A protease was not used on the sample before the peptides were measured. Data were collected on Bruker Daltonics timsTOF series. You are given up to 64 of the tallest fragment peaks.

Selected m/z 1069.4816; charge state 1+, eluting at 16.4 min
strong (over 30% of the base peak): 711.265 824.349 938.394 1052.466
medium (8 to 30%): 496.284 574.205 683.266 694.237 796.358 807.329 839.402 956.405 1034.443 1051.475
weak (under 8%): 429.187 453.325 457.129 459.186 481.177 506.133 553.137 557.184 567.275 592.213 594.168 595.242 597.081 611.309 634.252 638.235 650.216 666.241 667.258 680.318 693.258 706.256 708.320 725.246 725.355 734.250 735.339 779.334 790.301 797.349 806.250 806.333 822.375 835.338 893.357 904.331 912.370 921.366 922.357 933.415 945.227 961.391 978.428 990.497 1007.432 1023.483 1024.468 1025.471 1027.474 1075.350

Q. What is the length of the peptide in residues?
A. The peptide has 9 residues.

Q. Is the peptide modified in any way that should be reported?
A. No, none to report.

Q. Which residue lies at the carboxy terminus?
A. Leucine or isoleucine, i.e. L/I.

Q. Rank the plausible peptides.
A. {"TENNDHINL": "99%"}

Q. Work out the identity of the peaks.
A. b6 = 711.265 | b7 = 824.349 | precursor-NH3 = 1052.466 | b8 = 938.394 | a6 = 683.266 | a7 = 796.358 | y4 = 496.284 | y7 = 839.402 | b7-NH3 = 807.329 | b5 = 574.205 | precursor-H2O = 1051.475 | b6-NH3 = 694.237 | y5 = 611.309 | b7-H2O = 806.333 | b5-NH3 = 557.184 | y6 = 725.355 | y7-NH3 = 822.375 | b6-H2O = 693.258 | b4 = 459.186 | a7 iso1 = 797.349 | int. NNDH = 481.177 | b8-NH3 = 921.366 | y6-NH3 = 708.320